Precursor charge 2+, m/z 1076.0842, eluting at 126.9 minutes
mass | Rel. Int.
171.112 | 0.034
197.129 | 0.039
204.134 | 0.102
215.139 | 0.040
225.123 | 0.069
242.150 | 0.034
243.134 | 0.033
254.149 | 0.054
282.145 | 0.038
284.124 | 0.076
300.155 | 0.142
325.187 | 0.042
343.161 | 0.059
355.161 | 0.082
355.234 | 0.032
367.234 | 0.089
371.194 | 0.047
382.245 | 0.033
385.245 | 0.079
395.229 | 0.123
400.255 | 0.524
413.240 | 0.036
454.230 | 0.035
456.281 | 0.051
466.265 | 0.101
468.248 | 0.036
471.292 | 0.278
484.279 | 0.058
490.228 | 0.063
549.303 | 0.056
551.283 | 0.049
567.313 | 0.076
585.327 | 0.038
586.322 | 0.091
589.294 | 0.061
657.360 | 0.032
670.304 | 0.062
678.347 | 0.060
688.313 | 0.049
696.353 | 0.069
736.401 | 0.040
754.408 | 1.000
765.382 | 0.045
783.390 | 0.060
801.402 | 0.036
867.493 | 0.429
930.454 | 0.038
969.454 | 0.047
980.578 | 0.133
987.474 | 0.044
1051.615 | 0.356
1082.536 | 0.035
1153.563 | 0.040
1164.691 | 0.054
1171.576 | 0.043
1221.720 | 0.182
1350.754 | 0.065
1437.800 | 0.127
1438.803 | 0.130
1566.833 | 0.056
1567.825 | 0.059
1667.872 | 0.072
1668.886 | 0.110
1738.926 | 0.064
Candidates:
  ELGLATESEGIAILPADAPVGK, probability 0.99
Chemical formula: C95H159N23O33
Monoisotopic mass: 2150.1471 Da
Mass error: +3.2 ppm
Cleavages seen: 18 of 21
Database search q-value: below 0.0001
Protein match: Phenylalanine--tRNA ligase beta subunit (pheT, Q6MMJ1)
Protein's organism: Bdellovibrio bacteriovorus
Assignments:
171.112,LG internal
197.129,PV internal
204.134,y2
215.139,a2
225.123,b2-H2O
242.150,GLA internal
243.134,b2
254.149,PVG internal
282.145,b3-H2O
284.124,PAD internal
300.155,b3
325.187,APVG internal
355.161,PADA internal
355.234,LGLA internal
371.194,EGIA internal
382.245,y4-H2O
385.245,a4
395.229,b4-H2O
400.255,y4
413.240,b4
456.281,a5
466.265,b5-H2O
471.292,y5
484.279,b5
551.283,PADAPV internal
567.313,b6-H2O
585.327,b6
586.322,y6
657.360,y7
696.353,b7-H2O
736.401,y8-H2O
754.408,y8
783.390,b8-H2O
801.402,b8
867.493,y9
930.454,b9
969.454,b10-H2O
980.578,y10
987.474,b10
1051.615,y11
1082.536,b11-H2O
1153.563,b12-H2O
1164.691,y12
1171.576,b12
1221.720,y13
1350.754,y14
1437.800,y15
1438.803,y15 13C
1566.833,y16
1567.825,y16 13C
1667.872,y17
1668.886,y17 13C
1738.926,y18

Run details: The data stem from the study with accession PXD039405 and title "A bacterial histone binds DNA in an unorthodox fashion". Sample details: organism: Bdellovibrio bacteriovorus; material: cells; extract: whole cell extract; method: Q Exactive, HCD, 120 min gradient. Cleavage enzyme: trypsin. Precursor fragmentation: HCD.